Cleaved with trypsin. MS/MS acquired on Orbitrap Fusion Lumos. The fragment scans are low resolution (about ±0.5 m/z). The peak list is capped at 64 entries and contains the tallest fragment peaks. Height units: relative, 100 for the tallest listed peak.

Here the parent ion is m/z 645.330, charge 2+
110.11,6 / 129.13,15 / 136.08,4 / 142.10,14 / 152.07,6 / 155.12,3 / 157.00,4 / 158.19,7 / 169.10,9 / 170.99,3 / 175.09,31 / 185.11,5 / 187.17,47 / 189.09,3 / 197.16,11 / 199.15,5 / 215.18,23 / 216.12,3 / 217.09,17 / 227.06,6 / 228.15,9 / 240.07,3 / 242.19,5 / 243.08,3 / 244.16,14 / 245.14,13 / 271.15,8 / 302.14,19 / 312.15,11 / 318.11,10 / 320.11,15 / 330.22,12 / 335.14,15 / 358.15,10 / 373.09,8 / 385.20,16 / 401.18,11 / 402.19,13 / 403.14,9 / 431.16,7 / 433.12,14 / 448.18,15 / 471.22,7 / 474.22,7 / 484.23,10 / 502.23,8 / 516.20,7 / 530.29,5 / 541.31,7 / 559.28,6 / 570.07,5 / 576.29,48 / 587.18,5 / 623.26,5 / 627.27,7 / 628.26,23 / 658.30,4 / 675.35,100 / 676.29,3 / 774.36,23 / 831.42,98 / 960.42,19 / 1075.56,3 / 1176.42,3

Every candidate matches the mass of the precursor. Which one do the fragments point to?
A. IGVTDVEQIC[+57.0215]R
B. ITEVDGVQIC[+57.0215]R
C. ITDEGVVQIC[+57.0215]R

Which one? C, ITDEGVVQIC[+57.0215]R. b and y ions that find a matching peak: 7 for A, 9 for B and 13 for C.

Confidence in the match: 99%
Ion assignments: y1-H2O = 157.00; y1 = 175.09; a2 = 187.17; b2-H2O = 197.16; b2 = 215.18; a3 = 302.14; b3-H2O = 312.15; y2-NH3 = 318.11; b3 = 330.22; y2 = 335.14; y3 = 448.18; b5 = 516.20; y4-NH3 = 559.28; y4 = 576.29; a6 = 587.18; y5-NH3 = 658.30; y5 = 675.35; y5+i = 676.29; y6 = 774.36; y7 = 831.42; y8 = 960.42; y9 = 1075.56; y10 = 1176.42